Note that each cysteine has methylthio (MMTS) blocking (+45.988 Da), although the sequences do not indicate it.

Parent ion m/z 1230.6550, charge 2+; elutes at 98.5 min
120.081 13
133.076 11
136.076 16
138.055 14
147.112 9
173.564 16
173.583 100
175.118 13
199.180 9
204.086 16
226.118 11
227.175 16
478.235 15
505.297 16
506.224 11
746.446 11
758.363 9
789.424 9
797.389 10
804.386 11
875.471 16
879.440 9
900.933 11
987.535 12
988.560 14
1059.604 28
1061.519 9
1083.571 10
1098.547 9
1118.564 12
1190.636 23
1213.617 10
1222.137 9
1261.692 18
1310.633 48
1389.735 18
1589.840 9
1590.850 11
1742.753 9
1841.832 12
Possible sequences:
- LLLESGEESLQAMALEQISAVTK (99%)
Modified residues: none; Share of listed intensity explained: 33%; Bond coverage: 11 of 22; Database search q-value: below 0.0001; Measured neutral mass: 2459.295 Da; Stretches of unproven order: L3-E8, S9-L10, Q17-I18, S19-T22
Ions assigned:
- y1, 147.112
- y5, 505.297
- y7, 746.446
- y8, 875.471
- y9, 988.560
- y10, 1059.604
- y11, 1190.636
- y12, 1261.692
- y13, 1389.735
- y15, 1589.840
- b2, 227.175
- a2, 199.180
- precursor-NH3^2, 1222.137
- y15 iso1, 1590.850

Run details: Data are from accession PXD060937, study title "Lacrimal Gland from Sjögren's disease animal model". Origin (species): Mus musculus. The study compares the lacrimal gland proteome of a mouse model of Sjögren's disease and aqueous-deficient dry eye with wild-type control mice. Lacrimal glands from 38-week-old male NOD-derived NOR/LtJ mice and age- and sex-matched BALB/c controls were analysed by label-free quantitative proteomics. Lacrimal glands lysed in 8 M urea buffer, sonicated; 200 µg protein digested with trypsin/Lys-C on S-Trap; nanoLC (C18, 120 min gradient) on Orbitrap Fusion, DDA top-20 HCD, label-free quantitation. Sample conditions: material: lacrimal gland; strain: NOR/LtJ (NOD-derived); health: Sjögren's disease model (dry eye); time: 38 weeks of age; extract: urea lysate, S-Trap tryptic digest. enzyme=trypsin. Instrument used: Orbitrap Fusion ETD. Fragmentation used: HCD.